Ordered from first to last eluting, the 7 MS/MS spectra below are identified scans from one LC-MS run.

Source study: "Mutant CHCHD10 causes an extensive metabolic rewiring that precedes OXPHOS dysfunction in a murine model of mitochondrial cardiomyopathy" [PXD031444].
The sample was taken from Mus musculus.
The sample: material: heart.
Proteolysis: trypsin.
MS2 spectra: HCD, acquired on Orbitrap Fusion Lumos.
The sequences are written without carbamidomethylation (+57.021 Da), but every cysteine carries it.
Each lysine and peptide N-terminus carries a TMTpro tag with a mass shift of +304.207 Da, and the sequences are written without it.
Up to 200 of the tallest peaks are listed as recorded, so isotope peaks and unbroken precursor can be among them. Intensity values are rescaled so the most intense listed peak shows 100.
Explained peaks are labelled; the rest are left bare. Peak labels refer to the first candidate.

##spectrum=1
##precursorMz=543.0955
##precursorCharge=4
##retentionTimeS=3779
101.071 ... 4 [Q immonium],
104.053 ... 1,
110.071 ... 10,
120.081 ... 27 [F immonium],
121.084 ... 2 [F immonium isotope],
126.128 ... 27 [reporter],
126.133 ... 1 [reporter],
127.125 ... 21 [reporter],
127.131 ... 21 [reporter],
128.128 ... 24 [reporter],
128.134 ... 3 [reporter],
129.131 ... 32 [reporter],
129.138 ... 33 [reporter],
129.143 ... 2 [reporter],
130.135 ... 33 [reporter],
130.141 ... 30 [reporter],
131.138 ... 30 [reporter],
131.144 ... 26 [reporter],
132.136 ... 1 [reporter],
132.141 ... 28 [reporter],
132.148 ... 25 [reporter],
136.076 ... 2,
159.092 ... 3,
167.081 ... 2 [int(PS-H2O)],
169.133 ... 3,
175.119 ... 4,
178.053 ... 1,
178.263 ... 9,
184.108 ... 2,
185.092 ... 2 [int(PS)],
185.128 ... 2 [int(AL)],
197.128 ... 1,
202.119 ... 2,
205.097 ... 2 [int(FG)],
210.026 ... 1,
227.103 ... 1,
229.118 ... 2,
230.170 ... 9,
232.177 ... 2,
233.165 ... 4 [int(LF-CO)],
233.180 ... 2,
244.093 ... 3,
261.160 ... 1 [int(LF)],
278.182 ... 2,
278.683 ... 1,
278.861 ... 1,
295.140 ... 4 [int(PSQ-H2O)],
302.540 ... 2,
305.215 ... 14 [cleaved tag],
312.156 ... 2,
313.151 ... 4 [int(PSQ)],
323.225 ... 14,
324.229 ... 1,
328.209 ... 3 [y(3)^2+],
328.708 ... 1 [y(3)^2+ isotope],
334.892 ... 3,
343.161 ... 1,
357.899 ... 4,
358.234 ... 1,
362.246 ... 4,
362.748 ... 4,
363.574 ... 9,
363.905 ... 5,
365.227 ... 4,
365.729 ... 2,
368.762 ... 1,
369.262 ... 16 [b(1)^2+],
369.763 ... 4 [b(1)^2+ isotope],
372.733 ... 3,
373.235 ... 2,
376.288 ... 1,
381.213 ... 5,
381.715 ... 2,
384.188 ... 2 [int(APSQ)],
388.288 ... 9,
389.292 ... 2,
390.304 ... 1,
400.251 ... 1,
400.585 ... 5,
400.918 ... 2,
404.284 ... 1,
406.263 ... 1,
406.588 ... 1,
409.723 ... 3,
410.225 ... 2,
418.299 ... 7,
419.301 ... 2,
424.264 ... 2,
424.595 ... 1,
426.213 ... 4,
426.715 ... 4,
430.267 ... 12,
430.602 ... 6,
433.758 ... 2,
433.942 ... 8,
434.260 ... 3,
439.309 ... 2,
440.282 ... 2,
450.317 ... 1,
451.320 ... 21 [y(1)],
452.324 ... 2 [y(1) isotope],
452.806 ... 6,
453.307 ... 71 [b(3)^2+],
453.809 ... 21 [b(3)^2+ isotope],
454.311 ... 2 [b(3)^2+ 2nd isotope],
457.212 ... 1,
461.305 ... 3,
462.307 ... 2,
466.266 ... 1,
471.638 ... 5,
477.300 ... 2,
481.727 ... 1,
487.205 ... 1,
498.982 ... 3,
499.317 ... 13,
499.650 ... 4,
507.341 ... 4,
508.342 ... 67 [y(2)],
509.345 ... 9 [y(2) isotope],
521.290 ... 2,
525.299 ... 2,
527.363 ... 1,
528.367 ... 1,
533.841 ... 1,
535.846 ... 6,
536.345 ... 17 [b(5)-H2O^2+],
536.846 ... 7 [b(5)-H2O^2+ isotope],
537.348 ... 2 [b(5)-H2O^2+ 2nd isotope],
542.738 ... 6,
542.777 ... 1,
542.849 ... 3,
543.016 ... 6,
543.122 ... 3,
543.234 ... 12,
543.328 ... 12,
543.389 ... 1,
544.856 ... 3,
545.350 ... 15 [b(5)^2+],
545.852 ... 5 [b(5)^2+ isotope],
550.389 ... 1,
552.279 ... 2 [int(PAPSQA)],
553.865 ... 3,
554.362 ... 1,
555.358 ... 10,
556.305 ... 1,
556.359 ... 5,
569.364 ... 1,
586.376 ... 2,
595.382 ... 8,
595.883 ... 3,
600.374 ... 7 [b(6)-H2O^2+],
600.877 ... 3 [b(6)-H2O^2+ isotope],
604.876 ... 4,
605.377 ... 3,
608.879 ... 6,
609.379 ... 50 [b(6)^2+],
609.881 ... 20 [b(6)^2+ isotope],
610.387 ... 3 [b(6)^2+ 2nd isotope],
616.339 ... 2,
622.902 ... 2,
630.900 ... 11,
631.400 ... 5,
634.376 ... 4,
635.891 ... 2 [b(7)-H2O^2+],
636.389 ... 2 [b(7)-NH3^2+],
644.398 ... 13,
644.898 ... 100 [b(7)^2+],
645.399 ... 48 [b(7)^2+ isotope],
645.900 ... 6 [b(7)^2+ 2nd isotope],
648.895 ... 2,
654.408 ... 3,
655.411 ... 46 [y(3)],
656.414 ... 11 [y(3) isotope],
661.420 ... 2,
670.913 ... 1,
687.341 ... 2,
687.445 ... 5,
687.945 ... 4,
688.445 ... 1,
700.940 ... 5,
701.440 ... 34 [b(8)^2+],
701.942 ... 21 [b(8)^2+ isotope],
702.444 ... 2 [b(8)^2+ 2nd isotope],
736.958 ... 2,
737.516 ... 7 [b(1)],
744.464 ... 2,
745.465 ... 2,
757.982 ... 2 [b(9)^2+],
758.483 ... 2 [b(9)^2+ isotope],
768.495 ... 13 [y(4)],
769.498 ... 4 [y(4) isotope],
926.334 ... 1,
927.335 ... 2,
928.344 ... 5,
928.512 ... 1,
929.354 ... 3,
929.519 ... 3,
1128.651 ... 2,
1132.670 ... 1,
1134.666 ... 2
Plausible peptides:
1) KPAPSQALLFGK [0.99]
Calculated mass: 2168.3503 Da; Observed mass: 2168.353 Da

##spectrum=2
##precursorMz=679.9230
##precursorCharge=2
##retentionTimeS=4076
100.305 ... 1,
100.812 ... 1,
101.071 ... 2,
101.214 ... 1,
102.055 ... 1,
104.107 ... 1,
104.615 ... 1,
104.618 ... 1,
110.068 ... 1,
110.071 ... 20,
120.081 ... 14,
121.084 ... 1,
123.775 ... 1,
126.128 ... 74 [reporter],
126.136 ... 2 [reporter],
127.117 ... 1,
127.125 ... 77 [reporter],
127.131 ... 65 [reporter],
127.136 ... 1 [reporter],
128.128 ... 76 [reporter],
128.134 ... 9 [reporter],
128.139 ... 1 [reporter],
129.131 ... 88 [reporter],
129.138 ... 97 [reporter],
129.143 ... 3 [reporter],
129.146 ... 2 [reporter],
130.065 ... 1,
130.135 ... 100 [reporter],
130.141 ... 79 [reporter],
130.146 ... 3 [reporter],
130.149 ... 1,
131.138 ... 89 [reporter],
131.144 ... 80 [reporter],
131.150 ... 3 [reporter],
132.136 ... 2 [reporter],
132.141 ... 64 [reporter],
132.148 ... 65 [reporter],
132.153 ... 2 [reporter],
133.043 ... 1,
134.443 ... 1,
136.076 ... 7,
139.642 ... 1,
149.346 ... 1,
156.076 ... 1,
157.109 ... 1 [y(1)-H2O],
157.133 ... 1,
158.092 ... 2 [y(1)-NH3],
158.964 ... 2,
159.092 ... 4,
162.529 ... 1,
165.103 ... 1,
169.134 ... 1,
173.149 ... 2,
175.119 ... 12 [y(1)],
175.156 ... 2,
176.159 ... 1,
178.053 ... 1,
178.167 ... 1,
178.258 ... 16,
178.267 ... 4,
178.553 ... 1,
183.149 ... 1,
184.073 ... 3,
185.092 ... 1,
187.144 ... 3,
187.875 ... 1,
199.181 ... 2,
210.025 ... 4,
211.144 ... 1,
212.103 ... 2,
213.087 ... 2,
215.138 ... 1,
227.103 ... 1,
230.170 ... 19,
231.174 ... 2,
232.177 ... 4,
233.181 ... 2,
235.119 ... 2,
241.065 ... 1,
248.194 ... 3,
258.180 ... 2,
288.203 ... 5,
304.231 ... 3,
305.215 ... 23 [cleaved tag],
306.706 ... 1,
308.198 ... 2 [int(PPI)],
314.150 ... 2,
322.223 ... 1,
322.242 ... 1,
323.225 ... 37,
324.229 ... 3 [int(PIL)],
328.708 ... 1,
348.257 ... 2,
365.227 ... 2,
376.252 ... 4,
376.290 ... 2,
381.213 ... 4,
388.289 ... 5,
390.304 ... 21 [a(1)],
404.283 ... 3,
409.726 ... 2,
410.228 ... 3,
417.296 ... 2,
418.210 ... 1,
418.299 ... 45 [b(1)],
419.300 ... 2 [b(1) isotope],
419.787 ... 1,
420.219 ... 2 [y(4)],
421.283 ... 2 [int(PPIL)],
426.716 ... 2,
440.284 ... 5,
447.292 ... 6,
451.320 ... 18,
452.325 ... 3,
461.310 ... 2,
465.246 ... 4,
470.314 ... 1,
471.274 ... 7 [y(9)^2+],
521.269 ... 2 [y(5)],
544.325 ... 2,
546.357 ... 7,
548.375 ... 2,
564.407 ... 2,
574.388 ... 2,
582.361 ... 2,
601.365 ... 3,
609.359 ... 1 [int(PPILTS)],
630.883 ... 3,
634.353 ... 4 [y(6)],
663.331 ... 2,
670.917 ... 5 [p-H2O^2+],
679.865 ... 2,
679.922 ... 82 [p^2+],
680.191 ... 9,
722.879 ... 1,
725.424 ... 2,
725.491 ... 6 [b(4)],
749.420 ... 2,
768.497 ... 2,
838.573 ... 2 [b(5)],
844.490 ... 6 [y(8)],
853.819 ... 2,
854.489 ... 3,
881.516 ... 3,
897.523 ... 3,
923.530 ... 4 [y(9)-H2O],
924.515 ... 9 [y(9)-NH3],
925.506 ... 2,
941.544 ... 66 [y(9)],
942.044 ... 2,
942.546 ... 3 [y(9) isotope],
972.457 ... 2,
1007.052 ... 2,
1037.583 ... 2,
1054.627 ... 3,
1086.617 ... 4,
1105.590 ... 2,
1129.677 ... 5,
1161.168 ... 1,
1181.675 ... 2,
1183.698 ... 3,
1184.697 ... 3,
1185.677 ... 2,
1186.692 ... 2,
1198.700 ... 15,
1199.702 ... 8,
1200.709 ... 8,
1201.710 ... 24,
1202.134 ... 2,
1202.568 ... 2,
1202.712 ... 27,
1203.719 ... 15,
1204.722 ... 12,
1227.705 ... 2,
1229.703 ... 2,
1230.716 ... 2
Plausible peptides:
1) LPPILTSASR [0.98]
Calculated mass: 1357.8254 Da; Observed mass: 1357.831 Da

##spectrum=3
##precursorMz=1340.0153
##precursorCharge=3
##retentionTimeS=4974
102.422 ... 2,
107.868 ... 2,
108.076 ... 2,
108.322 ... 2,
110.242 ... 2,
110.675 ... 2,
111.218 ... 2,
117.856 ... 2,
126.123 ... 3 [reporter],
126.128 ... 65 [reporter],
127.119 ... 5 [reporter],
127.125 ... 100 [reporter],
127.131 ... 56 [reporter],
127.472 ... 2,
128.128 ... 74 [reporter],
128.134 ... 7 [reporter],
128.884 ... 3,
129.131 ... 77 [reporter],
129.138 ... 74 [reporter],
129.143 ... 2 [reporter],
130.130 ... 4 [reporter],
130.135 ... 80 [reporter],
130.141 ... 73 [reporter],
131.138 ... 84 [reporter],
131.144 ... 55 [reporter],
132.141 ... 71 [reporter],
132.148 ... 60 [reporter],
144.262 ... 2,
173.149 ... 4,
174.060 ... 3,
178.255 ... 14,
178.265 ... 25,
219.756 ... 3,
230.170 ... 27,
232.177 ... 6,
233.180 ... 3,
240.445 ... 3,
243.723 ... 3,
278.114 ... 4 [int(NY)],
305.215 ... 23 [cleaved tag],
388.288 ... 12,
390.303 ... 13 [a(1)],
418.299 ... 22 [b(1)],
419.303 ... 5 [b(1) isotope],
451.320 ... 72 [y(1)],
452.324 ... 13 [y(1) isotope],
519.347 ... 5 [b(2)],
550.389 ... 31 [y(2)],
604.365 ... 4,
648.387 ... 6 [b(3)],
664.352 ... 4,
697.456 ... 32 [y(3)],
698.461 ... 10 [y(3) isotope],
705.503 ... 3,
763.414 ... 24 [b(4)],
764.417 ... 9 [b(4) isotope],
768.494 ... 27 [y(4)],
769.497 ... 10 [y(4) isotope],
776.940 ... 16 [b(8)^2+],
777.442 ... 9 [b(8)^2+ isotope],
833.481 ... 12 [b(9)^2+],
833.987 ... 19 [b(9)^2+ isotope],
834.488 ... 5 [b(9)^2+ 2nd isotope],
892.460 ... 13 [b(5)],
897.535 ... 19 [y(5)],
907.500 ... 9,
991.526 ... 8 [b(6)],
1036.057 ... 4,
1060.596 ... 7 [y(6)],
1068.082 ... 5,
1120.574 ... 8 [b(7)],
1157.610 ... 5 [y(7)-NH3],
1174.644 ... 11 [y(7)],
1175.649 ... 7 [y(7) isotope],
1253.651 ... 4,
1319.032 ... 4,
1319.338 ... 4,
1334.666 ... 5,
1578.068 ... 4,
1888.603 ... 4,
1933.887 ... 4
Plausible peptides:
1) LTEDEVEKLM[Oxidation]AGQEDSNGCINYEAFVK [0.99]
Calculated mass: 4017.0169 Da; Observed mass: 4017.024 Da

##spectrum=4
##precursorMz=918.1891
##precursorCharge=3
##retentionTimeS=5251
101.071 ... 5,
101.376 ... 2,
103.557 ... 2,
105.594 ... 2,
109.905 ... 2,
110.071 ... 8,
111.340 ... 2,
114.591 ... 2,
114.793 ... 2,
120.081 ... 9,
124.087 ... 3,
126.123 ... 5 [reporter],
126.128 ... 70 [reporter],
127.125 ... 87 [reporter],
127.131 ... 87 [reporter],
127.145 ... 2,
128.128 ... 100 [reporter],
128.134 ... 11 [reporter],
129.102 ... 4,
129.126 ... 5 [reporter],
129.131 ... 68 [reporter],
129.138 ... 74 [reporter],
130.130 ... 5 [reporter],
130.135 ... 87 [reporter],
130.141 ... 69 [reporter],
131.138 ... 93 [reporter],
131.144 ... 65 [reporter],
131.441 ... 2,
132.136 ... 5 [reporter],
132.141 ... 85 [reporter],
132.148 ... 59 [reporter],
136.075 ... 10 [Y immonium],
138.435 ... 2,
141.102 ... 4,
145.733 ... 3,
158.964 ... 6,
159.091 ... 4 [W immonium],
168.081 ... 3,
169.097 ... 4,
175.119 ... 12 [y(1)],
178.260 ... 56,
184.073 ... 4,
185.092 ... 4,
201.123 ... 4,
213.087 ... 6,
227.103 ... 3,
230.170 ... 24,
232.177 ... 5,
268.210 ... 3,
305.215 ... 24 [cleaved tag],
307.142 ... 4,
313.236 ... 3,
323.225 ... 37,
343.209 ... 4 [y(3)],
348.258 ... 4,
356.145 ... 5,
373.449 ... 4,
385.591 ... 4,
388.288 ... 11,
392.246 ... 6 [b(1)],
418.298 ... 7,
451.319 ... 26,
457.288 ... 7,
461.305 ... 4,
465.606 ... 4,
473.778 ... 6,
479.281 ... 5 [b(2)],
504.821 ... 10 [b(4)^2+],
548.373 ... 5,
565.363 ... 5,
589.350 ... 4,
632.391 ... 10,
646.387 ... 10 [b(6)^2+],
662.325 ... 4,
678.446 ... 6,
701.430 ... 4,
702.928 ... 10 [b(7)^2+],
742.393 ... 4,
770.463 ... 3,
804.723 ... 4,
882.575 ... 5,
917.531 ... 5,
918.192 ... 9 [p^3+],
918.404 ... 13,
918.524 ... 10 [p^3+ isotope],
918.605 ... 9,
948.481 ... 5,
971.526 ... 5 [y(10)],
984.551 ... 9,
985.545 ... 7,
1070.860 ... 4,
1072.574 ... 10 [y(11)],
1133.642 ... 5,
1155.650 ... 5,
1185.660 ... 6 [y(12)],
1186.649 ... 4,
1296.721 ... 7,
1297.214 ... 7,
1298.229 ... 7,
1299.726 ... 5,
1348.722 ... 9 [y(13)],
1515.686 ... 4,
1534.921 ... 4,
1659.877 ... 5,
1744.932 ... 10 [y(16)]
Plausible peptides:
1) SSPKPWIYLTSNLASGVPAR [0.90]
Calculated mass: 2751.5569 Da; Observed mass: 2751.545 Da

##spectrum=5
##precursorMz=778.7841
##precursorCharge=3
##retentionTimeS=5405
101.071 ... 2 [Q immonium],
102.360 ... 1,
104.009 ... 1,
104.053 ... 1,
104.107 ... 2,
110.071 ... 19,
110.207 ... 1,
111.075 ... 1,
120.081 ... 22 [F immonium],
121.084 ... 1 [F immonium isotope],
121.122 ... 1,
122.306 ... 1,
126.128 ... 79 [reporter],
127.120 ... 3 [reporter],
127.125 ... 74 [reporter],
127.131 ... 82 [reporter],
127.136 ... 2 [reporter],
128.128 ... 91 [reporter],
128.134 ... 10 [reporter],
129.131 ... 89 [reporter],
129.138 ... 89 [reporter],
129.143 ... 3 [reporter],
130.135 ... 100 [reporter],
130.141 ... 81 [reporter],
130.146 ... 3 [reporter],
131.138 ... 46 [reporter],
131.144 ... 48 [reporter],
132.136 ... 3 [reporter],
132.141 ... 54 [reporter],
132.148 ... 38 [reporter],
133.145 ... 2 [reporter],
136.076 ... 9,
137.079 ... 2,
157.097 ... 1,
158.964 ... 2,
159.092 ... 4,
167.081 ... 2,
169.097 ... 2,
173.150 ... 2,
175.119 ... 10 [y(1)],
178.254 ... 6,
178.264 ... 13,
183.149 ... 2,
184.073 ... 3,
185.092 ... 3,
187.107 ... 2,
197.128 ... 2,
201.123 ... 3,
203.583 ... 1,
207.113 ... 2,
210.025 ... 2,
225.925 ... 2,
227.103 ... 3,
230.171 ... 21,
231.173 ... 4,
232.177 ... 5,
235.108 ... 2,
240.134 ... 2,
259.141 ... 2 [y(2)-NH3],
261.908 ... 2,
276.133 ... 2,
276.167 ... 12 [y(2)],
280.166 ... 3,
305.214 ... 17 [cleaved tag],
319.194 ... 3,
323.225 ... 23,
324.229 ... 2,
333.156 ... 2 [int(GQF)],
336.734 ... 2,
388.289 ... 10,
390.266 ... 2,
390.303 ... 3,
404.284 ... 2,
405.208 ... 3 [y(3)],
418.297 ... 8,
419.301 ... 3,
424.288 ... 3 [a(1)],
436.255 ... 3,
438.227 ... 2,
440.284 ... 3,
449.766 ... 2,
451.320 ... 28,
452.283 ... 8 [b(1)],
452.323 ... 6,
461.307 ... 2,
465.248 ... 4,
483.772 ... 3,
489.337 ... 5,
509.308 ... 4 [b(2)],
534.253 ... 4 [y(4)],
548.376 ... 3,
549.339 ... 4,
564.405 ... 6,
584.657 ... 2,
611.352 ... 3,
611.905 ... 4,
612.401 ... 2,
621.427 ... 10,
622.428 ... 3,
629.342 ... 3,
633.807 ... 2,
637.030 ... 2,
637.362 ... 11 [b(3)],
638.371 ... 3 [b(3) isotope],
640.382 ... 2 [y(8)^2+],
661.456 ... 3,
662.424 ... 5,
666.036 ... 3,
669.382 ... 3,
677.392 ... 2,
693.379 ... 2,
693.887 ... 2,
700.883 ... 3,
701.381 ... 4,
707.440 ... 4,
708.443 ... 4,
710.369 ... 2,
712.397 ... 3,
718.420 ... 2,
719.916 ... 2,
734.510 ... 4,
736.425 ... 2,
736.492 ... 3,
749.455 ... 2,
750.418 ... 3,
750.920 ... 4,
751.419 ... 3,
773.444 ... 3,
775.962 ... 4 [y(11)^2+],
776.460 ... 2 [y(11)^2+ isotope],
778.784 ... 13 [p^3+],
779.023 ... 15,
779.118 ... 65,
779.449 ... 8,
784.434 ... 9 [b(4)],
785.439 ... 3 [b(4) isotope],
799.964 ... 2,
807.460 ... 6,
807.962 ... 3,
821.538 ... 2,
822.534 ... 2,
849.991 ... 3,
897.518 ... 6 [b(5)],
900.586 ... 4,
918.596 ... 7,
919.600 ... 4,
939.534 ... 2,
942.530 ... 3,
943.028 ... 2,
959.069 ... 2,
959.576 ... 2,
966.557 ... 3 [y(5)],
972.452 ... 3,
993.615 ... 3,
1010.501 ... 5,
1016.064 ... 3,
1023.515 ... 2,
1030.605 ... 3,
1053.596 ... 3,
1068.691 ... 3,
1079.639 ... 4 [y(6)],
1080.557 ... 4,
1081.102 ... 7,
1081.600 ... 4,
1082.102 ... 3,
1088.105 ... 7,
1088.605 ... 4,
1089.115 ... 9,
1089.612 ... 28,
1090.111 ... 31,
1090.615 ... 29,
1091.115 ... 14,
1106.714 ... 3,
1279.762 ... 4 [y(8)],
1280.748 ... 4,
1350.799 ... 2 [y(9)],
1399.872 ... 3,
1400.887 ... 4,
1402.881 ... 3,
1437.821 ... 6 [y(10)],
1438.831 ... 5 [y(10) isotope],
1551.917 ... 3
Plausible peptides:
1) FGQFLSASLLKEETR [0.99]
Calculated mass: 2333.3240 Da; Observed mass: 2333.330 Da

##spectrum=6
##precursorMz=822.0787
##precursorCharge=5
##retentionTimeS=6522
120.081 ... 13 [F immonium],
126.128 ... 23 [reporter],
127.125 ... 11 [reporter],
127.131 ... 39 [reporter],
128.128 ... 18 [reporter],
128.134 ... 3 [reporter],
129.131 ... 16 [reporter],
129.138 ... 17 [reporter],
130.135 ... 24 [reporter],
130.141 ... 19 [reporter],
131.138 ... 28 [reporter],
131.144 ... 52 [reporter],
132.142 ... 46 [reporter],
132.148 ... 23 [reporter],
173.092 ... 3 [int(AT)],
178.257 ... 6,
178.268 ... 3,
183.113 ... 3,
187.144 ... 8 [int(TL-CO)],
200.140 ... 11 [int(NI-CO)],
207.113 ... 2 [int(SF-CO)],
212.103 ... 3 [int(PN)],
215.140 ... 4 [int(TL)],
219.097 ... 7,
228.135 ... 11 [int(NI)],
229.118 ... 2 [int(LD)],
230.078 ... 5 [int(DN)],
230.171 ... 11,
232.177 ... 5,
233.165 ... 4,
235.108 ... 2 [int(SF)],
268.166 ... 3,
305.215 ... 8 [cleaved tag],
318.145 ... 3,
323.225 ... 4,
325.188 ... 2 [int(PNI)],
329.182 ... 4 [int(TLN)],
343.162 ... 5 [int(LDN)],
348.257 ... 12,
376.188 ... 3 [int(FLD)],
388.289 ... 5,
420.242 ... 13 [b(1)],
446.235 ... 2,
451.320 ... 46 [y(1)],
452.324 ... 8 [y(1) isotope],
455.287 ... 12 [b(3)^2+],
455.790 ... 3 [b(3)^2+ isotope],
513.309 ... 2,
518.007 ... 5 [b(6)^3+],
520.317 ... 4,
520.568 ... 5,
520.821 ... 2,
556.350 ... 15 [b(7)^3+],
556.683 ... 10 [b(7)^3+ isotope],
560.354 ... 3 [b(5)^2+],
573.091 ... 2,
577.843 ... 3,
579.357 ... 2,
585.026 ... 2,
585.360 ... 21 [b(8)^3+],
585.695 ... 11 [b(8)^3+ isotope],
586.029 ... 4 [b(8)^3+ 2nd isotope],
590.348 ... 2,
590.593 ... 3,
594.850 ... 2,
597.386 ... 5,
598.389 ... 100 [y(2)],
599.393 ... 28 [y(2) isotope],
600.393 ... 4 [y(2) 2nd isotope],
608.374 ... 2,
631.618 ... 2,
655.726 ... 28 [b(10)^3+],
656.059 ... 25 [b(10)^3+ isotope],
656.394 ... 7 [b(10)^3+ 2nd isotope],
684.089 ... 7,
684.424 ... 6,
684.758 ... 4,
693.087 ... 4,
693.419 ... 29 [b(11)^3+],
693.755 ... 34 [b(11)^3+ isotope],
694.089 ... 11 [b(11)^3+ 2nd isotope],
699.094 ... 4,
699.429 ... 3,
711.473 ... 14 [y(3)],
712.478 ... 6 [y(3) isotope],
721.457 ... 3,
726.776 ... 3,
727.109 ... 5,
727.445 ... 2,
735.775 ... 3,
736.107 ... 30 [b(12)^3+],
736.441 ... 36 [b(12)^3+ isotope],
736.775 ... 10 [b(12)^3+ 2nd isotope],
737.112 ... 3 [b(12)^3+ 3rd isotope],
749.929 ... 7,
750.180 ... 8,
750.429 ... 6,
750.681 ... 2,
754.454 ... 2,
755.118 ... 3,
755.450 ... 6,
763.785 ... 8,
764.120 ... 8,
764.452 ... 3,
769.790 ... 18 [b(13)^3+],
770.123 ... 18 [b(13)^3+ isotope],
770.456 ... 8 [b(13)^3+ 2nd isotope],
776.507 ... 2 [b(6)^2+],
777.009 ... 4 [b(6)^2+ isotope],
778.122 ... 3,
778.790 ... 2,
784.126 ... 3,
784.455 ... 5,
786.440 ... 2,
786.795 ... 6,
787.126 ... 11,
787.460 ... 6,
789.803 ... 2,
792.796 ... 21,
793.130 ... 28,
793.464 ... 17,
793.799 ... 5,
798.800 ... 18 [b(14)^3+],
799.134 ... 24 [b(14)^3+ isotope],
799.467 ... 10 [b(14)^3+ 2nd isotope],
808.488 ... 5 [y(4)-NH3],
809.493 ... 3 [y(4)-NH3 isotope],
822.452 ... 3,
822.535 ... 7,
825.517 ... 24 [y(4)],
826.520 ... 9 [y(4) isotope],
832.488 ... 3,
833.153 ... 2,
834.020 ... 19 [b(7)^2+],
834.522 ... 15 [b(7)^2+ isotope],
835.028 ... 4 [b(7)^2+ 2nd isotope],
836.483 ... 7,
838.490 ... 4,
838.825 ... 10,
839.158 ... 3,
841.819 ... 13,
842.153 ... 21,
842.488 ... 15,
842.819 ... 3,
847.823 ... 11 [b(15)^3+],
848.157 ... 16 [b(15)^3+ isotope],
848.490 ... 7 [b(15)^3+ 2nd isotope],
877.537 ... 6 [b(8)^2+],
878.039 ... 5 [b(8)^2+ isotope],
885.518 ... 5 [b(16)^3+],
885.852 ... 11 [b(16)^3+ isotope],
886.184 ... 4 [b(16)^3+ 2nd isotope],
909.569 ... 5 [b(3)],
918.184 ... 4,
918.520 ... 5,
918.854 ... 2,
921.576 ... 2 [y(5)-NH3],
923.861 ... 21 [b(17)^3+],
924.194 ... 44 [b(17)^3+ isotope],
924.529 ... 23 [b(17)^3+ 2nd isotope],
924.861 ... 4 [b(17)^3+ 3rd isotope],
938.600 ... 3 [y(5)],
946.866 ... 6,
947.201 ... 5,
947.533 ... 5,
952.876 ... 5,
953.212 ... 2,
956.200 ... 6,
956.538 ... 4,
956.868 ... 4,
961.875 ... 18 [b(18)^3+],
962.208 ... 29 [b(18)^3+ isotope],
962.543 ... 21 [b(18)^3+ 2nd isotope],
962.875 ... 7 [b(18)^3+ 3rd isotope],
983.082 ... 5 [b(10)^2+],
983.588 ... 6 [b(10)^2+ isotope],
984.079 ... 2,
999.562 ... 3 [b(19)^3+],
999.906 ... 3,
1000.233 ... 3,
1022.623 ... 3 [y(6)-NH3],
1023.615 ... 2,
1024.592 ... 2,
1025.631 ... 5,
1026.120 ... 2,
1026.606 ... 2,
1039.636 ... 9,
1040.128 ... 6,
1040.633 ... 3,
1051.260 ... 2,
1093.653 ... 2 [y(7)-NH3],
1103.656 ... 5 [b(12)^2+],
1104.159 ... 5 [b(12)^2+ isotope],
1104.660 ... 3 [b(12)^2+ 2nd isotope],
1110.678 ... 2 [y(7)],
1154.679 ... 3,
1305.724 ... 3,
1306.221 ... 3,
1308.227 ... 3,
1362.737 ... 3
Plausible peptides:
1) DGKPLKDSPNIQTSFLDNIATLNIFK [0.99]
Calculated mass: 4105.3570 Da; Observed mass: 4105.357 Da

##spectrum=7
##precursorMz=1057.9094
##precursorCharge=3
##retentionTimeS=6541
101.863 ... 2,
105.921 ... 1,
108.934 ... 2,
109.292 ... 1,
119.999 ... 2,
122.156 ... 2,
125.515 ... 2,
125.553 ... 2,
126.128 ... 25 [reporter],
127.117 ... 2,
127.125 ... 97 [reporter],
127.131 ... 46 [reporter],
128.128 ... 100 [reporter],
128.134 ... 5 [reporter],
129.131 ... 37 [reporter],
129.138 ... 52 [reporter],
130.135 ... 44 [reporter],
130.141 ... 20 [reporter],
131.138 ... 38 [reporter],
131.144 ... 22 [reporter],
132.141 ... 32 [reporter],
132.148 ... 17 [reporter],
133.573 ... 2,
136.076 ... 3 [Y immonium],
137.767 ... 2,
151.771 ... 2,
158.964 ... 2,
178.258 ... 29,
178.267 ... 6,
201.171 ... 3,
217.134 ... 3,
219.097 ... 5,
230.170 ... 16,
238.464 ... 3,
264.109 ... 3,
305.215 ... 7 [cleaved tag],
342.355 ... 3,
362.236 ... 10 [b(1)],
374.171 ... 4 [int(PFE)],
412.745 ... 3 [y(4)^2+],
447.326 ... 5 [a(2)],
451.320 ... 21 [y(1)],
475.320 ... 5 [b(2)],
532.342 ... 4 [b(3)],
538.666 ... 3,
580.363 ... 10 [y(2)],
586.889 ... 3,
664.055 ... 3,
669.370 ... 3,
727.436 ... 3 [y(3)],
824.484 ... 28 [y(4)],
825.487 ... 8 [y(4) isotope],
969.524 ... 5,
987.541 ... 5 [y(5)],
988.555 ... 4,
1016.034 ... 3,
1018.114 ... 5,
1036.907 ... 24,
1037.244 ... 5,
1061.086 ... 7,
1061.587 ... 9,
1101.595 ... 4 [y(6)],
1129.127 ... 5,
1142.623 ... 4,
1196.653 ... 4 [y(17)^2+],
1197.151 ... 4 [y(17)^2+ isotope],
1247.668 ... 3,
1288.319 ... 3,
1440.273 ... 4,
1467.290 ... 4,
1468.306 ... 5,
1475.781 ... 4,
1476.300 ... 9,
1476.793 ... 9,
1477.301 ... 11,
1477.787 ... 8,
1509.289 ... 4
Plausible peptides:
1) GLGM[Oxidation]TLSYLFREPATINYPFEK [0.90]
Calculated mass: 3170.6971 Da; Observed mass: 3170.706 Da